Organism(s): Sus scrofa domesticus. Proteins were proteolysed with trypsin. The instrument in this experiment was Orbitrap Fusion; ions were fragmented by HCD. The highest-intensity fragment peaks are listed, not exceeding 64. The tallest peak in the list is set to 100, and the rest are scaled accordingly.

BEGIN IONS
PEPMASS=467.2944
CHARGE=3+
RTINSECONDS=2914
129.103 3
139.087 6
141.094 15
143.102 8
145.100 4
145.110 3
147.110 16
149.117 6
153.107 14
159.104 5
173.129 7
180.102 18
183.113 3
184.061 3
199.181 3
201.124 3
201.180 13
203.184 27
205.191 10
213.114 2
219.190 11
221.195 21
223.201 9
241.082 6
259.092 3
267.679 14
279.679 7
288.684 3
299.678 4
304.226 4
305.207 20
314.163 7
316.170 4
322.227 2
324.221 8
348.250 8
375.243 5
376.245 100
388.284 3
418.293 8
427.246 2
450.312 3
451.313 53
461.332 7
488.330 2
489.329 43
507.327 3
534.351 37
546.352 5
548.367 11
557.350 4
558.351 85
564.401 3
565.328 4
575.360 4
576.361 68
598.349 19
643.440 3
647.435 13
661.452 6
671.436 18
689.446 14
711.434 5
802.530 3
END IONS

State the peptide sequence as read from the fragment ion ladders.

The precursor has m/z 467.2944 and charge 3+, which gives a neutral mass of 1398.861 Da.

y series (read from the C-terminus; start 19.018, water plus a proton):
y1 451.313: +432.295 = K(+304.21)
y2 598.349: +147.036 = M(+15.99)
y3 711.434: +113.085 = L/I
Beyond the last y ion, up to the whole peptide (MH+): 688.43 = a stretch that the mass alone does not identify

b ladder, read from the N-terminal end, beginning with a proton (1.007):
b1 376.245: +375.238 = A with the terminal +304.21
b2 489.329: +113.084 = L/I
b3 576.361: +87.032 = S
b4 689.446: +113.085 = L/I
b5 802.530: +113.084 = L/I
Last b ion to whole peptide (MH+, less water): 579.33 = a gap consistent with K(+304.21) + M(+15.99)

Spectrum assigned to (itraq8)-AISILM(ox)K(itraq8) (calc. 1398.873 Da). The ladders do not distinguish L from I.

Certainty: secure, 99%
Explained peaks: b1 (376.25), b3-H2O (558.35), b3 (576.36), y1 (451.31), b2 (489.33), y2-CH4SO (534.35), y2 (598.35), b4-H2O (671.44), b4 (689.45), y2-CH4SO^2 (267.68), y3-CH4SO (647.44), a3 (548.37), a1 (348.25), int IS-CO (173.13), a2 (461.33), a4 (661.45), y3 (711.43), y2^2 (299.68), int IS-H2O (183.11), int IS (201.12), b5 (802.53)